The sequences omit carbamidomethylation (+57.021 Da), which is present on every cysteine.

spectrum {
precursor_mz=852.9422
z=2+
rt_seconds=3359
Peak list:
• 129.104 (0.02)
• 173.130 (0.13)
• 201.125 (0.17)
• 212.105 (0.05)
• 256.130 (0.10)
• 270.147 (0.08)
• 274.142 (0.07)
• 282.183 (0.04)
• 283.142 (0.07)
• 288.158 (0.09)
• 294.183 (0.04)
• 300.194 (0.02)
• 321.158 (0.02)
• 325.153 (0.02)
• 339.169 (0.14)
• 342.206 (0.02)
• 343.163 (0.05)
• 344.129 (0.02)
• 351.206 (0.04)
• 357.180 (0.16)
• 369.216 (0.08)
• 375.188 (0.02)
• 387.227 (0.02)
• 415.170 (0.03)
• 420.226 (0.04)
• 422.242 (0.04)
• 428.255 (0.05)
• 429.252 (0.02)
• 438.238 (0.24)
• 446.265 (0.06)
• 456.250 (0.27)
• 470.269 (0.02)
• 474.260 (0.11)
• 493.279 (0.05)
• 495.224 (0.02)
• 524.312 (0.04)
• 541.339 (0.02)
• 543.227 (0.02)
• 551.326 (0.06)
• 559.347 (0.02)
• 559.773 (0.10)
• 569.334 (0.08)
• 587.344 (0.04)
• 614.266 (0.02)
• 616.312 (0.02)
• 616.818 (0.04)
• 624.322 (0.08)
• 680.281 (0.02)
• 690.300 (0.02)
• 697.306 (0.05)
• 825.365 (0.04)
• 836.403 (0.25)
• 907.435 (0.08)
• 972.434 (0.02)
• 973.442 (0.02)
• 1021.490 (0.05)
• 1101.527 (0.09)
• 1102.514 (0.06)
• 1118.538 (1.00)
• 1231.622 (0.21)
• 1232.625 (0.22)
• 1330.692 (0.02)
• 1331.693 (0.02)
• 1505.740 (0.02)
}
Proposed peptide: SLSSVLPNAPDMAQFK (confidence 0.99)
PTMs: none | Calculated monoisotopic mass: 1703.8553 Da | Intensity explained: 76% | Bonds covered: 12 of 15 | From protein: ADP-ribosylation factor GTPase-activating protein 3 (ARFGAP3, Q9NP61) | Residues: 474-489 | Protein's organism: Homo sapiens | Neutral mass: 1703.870 Da | Order taken from the database: S1-L2, P10-D11, F15-K16
Peaks accounted for:
ion	m/z
y2	294.183
y3	422.242
y4	493.279
y5	624.322
y7	836.403
y8	907.435
y9	1021.490
y10	1118.538
y10^2	559.773
y11	1231.622
y11^2	616.312
y12	1330.692
b2	201.125
b3	288.158
b4	375.188
b5	474.260
b6	587.344
y1-18	129.104
b3-18	270.147
b4-18	357.180
b5-18	456.250
b6-18	569.334
a2	173.130
a5	446.265
a6	559.347
internal-PN	212.105
internal-SSV-18	256.130
internal-SSV	274.142
internal-SVL-18	282.183
internal-PNA	283.142
internal-SVL	300.194
internal-PDM	344.129
internal-LSSV	387.227
internal-APDM	415.170
internal-PNAPD	495.224
internal-PDMAQ	543.227
internal-PDMAQF	690.300
y11 13C	1232.625
y12 13C	1331.693

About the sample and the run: The material is from Homo sapiens. Precursor fragmentation: HCD.